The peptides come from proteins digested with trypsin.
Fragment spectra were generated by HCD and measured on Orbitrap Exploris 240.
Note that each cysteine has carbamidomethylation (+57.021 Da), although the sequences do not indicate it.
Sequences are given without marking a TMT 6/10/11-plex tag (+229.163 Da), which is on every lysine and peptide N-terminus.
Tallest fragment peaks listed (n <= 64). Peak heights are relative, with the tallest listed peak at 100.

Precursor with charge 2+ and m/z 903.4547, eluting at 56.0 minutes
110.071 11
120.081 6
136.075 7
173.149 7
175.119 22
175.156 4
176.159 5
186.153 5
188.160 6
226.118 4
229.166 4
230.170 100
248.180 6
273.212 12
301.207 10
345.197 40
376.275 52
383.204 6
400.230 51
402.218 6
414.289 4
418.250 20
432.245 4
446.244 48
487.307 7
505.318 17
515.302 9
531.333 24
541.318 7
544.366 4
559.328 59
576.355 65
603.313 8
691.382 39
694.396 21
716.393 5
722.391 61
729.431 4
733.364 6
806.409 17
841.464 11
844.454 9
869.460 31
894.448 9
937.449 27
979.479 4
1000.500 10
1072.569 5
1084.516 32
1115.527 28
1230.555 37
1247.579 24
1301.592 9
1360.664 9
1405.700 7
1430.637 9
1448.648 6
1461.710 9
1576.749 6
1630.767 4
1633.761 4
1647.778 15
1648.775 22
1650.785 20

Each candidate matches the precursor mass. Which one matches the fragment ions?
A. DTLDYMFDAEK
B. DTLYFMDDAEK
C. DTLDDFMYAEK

Option B, DTLYFMDDAEK.

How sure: confident, 99%
Matched peaks: 120.08 = imm. F, 136.08 = imm. Y, 230.17 = tag ion, 345.20 = b1, 376.28 = y1, 418.25 = a2, 446.24 = b2, 487.31 = y2-18, 505.32 = y2, 531.33 = a3, 541.32 = b3-18, 559.33 = b3, 576.36 = y3, 691.38 = y4, 694.40 = a4, 722.39 = b4, 806.41 = y5, 841.46 = a5, 869.46 = b5, 894.45 = parent-18(2+), 937.45 = y6, 1000.50 = b6, 1084.52 = y7, 1115.53 = b7, 1230.56 = b8, 1247.58 = y8, 1301.59 = b9, 1360.66 = y9, 1430.64 = b10, 1461.71 = y10